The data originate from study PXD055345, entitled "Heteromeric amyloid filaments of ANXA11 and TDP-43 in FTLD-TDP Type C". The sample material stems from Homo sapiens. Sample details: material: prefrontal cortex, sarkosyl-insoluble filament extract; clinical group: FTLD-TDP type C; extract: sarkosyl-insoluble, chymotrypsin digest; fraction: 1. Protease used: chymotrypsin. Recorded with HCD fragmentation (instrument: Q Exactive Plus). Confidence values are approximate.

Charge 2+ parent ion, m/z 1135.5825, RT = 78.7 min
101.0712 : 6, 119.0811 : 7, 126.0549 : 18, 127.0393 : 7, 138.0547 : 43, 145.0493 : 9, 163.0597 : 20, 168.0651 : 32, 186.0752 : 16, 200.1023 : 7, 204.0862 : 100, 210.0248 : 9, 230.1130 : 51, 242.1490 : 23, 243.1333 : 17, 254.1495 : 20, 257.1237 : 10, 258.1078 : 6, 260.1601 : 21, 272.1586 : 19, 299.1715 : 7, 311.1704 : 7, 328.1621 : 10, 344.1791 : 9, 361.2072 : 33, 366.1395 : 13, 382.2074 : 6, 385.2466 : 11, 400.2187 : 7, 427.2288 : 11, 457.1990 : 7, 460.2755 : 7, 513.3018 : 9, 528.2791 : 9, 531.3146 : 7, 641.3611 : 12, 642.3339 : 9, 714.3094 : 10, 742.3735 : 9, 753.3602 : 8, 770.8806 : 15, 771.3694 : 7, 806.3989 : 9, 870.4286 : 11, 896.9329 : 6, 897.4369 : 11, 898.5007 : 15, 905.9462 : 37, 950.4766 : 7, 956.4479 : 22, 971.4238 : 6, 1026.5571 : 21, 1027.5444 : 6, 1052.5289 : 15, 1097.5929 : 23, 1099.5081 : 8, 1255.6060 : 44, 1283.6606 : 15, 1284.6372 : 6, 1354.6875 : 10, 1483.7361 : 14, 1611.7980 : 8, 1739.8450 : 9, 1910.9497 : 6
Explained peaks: 260.16: y2, 361.21: y3, 460.28: y4, 531.31: y5, 272.16: b3, 385.25: b4, 513.30: b5, 641.36: b6, 898.50: b8, 1026.56: b9, 1097.59: b10, 1283.66: b12, 642.33: b12++, 1354.69: b13, 1483.74: b14, 742.37: b14++, 770.88: b15++, 1611.80: b16, 806.40: b16++, 1739.85: b17, 870.43: b17++, 905.95: b18++, 242.15: y2-H2O, 243.13: y2-NH3, 344.18: y3-NH3, 1099.51: y11-NH3, 254.15: b3-H2O, 896.93: b18-H2O++, 897.44: b18-NH3++, 200.10: internal QA, 230.11: internal TQ, 257.12: internal QQ, 258.11: internal EQ, 299.17: internal QAV, 328.16: internal GAQA, 400.22: internal QAVT, 101.07: immonium Q
ID: ASILQQKEQAGEAEGAQAVTQL (high)
Chemical formula: C95H160N28O36; Calculated monoisotopic mass: 2269.1550 Da; Mass error: -2.0 ppm; Matched intensity: 54%; Cleavages seen: 16 of 21; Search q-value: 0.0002; Protein's organism: Homo sapiens; Order taken from the database: A1-I3, K7-E8, G11-E12, Q21-L22